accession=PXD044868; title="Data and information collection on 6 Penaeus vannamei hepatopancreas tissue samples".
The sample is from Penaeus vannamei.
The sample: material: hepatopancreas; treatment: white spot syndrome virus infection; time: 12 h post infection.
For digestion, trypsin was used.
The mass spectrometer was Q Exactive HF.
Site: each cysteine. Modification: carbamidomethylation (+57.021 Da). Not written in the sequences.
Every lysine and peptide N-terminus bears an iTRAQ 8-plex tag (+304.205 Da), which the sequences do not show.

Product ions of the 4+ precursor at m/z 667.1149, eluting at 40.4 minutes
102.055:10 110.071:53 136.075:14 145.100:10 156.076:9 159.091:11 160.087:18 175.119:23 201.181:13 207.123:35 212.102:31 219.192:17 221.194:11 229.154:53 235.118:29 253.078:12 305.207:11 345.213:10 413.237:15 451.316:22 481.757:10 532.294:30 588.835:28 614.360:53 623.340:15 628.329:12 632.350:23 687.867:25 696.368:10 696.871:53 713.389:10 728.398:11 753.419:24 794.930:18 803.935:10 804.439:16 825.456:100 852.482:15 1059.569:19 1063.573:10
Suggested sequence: RVEYPNLSELTPHPNPTIQR (99%)
Modified residues: only the fixed ones
Intensity explained: 76%
Bonds covered: 13 of 19
Species: Penaeus vannamei
Observed mass: 2664.430 Da
Annotation:
175.119,y1
614.360,y5
728.398,y6
825.456,y7
413.237,y7 2+
481.757,y8 2+
1059.569,y9
345.213,b3 2+
852.482,b4
1063.573,b6
532.294,b6 2+
588.835,b7 2+
632.350,b8 2+
696.871,b9 2+
753.419,b10 2+
803.935,b11 2+
623.340,b8-H2O 2+
687.867,b9-H2O 2+
794.930,b11-H2O 2+
207.123,int PH-CO
212.102,int PN
235.118,int PH
102.055,E immonium
110.071,H immonium
136.075,Y immonium
804.439,b11 2+ M+1